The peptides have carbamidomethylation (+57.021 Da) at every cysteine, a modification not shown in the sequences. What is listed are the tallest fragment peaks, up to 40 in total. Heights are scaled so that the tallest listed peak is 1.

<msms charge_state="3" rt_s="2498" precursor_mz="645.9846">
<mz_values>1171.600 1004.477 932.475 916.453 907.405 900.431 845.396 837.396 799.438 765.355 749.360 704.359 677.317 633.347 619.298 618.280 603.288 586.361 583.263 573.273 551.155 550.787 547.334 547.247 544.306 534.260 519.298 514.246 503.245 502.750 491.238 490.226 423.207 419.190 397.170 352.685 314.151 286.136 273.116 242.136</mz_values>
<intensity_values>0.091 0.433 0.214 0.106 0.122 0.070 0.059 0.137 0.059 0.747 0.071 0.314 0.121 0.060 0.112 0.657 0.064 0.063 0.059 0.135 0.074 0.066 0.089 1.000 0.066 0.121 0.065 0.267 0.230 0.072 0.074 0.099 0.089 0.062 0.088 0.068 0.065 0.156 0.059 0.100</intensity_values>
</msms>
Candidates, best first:
* AIAYVEGLDPAAFAGAEDR: 0.90
Elemental formula: C86H130N22O29 | Monoisotopic mass: 1934.9374 Da | Precursor mass error: -2.8 ppm | Bond coverage: 7 of 18 | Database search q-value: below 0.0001 | Source protein: DUF1993 domain-containing protein (CCNA_03769, A0A0H3CD32) | Protein's organism: Caulobacter vibrioides
Peak labels: 547.247: y5+; 765.355: y7+; 618.280: y6+; 1004.477: y10+; 704.359: b7+; 932.475: b9+; 490.226: y4+; 1171.600: b12+; 502.750: y10++; 419.190: y3+; 273.116: y2-NH3+; 799.438: b8-H2O+

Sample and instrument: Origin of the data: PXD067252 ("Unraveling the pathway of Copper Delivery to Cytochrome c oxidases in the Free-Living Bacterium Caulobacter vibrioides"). Sampled organism(s): Caulobacter vibrioides NA1000. The sample: strain: NA1000; material: whole cells. Protease: trypsin. Recorded on timsTOF Pro.